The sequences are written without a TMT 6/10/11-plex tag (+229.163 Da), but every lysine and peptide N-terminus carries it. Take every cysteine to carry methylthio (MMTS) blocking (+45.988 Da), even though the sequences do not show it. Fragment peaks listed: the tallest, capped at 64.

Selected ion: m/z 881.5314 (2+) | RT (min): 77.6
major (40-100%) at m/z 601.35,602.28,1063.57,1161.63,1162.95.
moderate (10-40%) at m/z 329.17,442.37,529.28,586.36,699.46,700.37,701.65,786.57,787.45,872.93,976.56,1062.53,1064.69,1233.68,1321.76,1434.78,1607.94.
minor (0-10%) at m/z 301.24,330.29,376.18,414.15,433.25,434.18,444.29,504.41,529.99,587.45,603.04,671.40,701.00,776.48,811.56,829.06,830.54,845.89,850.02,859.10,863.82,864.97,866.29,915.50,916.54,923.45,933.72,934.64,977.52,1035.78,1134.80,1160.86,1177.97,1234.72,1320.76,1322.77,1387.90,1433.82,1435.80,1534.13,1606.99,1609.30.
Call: VLSGISFEVPAGK
P(correct): 0.99
Close rivals: none
Formula: C76[13C]8H138N16[15N]2O22
Precursor mass error: +2.3 ppm
Share of listed intensity explained: 68%
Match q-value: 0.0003
Protein match: Iron-sulfur clusters transporter ABCB7, mitochondrial (ABCB7, O75027)
Position in protein: 487-499
Neutral mass: 1761.048 Da
Residues whose order the peaks leave open: F7-E8
Interpreted peaks: [(301.24, "a1"), (329.17, "b1"), (376.18, "y1"), (433.25, "y2"), (434.18, "y2 13C"), (442.37, "b2"), (504.41, "y3"), (529.28, "b3"), (586.36, "b4"), (587.45, "b4 13C"), (601.35, "y4"), (602.28, "y4 13C"), (671.40, "a5"), (699.46, "b5"), (700.37, "y5"), (786.57, "b6"), (811.56, "y6-H2O"), (915.50, "b7-H2O"), (976.56, "y7"), (977.52, "y7 13C"), (1062.53, "b8"), (1063.57, "y8"), (1064.69, "y8 13C"), (1161.63, "b9"), (1233.68, "y10"), (1234.72, "y10 13C"), (1320.76, "y11"), (1433.82, "y12")]

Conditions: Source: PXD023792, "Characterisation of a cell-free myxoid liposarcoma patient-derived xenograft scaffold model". The sample was obtained from Homo sapiens. Conditions of this sample: material: decellularised tumour scaffold; clinical group: myxoid liposarcoma. Digestion of the proteins employed trypsin. Spectra were recorded on Orbitrap Fusion using CID fragmentation. Fragment m/z values are accurate only to about 0.5.